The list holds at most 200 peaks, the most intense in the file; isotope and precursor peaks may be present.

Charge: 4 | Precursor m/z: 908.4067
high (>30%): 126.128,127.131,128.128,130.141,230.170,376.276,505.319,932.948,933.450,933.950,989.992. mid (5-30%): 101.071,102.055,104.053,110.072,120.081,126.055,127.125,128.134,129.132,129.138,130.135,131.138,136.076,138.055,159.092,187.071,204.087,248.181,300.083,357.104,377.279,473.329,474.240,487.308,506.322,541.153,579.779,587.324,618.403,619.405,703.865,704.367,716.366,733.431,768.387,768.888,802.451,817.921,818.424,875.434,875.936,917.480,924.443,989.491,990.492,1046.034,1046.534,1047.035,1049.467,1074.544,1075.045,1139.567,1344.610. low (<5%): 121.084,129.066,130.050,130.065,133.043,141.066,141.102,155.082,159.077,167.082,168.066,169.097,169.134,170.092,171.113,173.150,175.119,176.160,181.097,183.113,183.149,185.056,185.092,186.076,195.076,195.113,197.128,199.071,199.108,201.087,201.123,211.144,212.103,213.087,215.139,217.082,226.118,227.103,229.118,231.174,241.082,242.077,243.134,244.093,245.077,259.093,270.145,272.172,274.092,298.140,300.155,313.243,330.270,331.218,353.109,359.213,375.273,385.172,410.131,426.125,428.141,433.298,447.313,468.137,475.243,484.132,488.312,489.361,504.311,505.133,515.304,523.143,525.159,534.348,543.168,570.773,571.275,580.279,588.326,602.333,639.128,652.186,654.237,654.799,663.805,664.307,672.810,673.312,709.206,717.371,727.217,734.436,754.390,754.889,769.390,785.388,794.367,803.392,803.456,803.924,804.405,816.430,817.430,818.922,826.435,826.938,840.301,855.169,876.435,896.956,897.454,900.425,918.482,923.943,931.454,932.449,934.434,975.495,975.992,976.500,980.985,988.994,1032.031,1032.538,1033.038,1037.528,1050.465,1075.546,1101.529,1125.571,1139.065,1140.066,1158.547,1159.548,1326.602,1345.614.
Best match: (tmt)-EDLESMDK(tmt)EVDDILGEGS(ph)DDS(ph)DIEK(tmt)
Certainty: confident
Mods: a TMT 6/10/11-plex tag on the N-terminus, a TMT 6/10/11-plex tag on K8, phosphorylation on S18, phosphorylation on S21 and a TMT 6/10/11-plex tag on K25 | Monoisotopic mass: 3629.6077 Da | Precursor mass error: -2.7 ppm | Share of listed intensity explained: 75% | Bonds covered: 21 of 24 | From protein: RNA polymerase II subunit A C-terminal domain phosphatase (Ctdp1, Q7TSG2) | Location: 843-867 | Taxon: Mus musculus
Fragment matches:
- imm(E), 102.055
- imm(M), 104.053
- reporter ion, 126.128
- reporter ion, 127.125
- reporter ion, 127.131
- reporter ion, 128.128
- reporter ion, 128.134
- reporter ion, 129.132
- reporter ion, 129.138
- reporter ion, 130.135
- reporter ion, 130.141
- reporter ion, 131.138
- int(GE-CO), 159.077
- int(LG), 171.113
- int(GE), 187.071
- int(ES-H2O), 199.071
- int(DL-CO), 201.123
- int(LE-CO), 215.139
- int(ES), 217.082
- int(DL), 229.118
- whole tag, 230.170
- whole tag 13C, 231.174
- int(LE), 243.134
- int(GEG), 244.093
- int(LGE), 300.155
- a1, 331.218
- b1, 359.213
- y1, 376.276
- y1 13C, 377.279
- b2, 474.240
- b2 13C, 475.243
- y2-H2O, 487.308
- y2-H2O 13C, 488.312
- y2, 505.319
- y2 13C, 506.322
- int(S(ph)DIE), 525.159
- b3, 587.324
- b3 13C, 588.326
- int(DK(tmt)E), 602.333
- y3, 618.403
- y3 13C, 619.405
- b8++, 703.865
- b8++ 13C, 704.367
- b4, 716.366
- b4 13C, 717.371
- y4, 733.431
- y4 13C, 734.436
- b9++, 768.387
- b9++ 13C, 768.888
- b9++ 13C2, 769.390
- b5-H2O, 785.388
- y5-H3PO4, 802.451
- b5, 803.392
- y5-H3PO4 13C, 803.456
- b10++, 817.921
- b10++ 13C, 818.424
- b10++ 13C2, 818.922
- b11++, 875.434
- b11++ 13C, 875.936
- b11++ 13C2, 876.435
- y5, 900.425
- y6-H3PO4, 917.480
- y6-H3PO4 13C, 918.482
- b12-H2O++, 923.943
- b12-H2O++ 13C, 924.443
- b12++, 932.948
- b12++ 13C, 933.450
- b12++ 13C2, 933.950
- b6, 934.434
- b13-NH3++, 980.985
- b13++, 989.491
- b13++ 13C, 989.992
- b13++ 13C2, 990.492
- b14-NH3++, 1037.528
- b14++, 1046.034
- b14++ 13C, 1046.534
- b14++ 13C2, 1047.035
- b7, 1049.467
- b7 13C, 1050.465
- b15++, 1074.544
- b15++ 13C, 1075.045
- b15++ 13C2, 1075.546
- b16++, 1139.065
- b16++ 13C, 1139.567
- b16++ 13C2, 1140.066

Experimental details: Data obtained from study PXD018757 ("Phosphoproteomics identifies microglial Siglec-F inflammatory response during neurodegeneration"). The analysed material came from Mus musculus. Conditions of this sample: method: TMT labelled, phosphopeptide enrichment, LC-MS/MS. Digest: trypsin. MS2 fragmentation method: HCD.